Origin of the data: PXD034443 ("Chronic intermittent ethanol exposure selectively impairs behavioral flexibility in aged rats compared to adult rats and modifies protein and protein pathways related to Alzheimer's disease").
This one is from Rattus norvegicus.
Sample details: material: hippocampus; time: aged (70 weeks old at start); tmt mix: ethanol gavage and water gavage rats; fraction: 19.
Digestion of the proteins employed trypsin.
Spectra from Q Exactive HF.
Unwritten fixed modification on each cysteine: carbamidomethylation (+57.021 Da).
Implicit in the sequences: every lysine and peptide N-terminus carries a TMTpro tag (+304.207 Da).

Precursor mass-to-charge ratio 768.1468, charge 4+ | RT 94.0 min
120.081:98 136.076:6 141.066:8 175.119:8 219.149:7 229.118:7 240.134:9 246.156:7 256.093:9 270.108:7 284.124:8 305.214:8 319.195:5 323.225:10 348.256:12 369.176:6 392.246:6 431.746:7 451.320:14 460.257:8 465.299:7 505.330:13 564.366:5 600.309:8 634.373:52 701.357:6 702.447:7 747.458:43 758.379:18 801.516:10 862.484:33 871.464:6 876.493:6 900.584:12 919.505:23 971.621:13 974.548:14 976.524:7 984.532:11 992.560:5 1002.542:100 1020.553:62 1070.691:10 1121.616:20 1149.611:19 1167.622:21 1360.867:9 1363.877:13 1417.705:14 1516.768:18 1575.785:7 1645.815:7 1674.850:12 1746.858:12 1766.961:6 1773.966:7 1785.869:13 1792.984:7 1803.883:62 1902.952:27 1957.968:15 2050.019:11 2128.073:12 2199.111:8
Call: SIELDGTFVGTEVPGELGALGTGPAEAR with a sodium ion in place of a proton (+21.982 Da); the site is not settled - fairly high, 90%
Measured neutral mass: 3068.558 Da
Peak annotations:
175.119  y1
246.156  y2
600.309  y6
701.357  y7
758.379  y8
871.464  y9
1645.815  y17
1746.858  y18
1803.883  y19
1902.952  y20
2050.019  y21
392.246  b1
505.330  b2
634.373  b3
747.458  b4
862.484  b5
919.505  b6
1020.553  b7
1167.622  b8
1575.785  b12
1674.850  b13
1957.968  b16
2128.073  b18
2199.111  b19
1785.869  y19-H2O
1002.542  b7-H2O
1149.611  b8-H2O
992.560  a7
229.118  int(LD)
284.124  int(PGE)
369.176  int(PAEA)
120.081  imm F
305.214  cleaved tag